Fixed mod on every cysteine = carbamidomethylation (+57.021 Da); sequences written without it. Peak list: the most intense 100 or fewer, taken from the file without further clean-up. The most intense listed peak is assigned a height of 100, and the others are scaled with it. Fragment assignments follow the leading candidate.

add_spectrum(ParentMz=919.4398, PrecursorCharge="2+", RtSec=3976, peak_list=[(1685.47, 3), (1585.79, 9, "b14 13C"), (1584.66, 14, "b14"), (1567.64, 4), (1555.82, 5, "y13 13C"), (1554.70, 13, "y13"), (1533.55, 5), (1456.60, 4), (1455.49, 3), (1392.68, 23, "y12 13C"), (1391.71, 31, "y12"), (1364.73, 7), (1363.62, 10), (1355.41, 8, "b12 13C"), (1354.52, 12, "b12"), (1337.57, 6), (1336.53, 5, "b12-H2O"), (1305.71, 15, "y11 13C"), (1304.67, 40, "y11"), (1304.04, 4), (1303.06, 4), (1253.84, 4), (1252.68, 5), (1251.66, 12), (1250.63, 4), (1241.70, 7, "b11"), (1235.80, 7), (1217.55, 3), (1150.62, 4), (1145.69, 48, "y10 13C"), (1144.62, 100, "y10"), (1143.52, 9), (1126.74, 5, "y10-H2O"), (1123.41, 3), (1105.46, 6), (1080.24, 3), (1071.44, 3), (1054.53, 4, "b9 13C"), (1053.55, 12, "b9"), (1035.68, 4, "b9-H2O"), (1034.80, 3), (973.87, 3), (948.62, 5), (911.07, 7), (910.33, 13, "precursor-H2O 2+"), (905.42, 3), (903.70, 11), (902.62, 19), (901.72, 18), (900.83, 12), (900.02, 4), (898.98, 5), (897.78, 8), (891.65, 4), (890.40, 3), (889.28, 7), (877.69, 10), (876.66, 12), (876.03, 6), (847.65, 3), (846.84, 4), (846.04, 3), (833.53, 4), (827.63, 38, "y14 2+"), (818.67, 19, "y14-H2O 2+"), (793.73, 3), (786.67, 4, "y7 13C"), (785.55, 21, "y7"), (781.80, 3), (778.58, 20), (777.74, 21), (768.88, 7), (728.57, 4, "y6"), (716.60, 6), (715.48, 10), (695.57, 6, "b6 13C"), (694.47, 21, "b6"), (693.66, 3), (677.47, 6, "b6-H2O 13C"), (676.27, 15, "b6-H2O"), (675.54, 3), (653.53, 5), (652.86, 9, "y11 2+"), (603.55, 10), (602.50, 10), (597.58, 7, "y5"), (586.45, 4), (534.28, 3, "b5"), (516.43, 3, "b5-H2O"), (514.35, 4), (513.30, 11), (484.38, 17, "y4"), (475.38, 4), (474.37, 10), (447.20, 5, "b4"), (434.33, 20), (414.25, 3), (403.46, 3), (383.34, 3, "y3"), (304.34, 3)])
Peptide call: IAVYSCPFDGMITETK[Label:13C(6)]
Assignment confidence: confident
Elemental formula: C75[13C]6H126N18O26S2; Precursor mass error: -4.5 ppm; Intensity explained: 56%; Bonds covered: 11 of 15; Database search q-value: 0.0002

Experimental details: The sample originates from Mus musculus. Conditions of this sample: strain: TtT/GF; material: cultured cells; silac mix: vehicle (light) and SB431542 TGFβ receptor I inhibitor (heavy); fraction: fraction 4. Proteolysis was carried out with trypsin. These spectra were measured on LTQ Orbitrap. Fragment masses are of low resolution, good to about 0.5 m/z.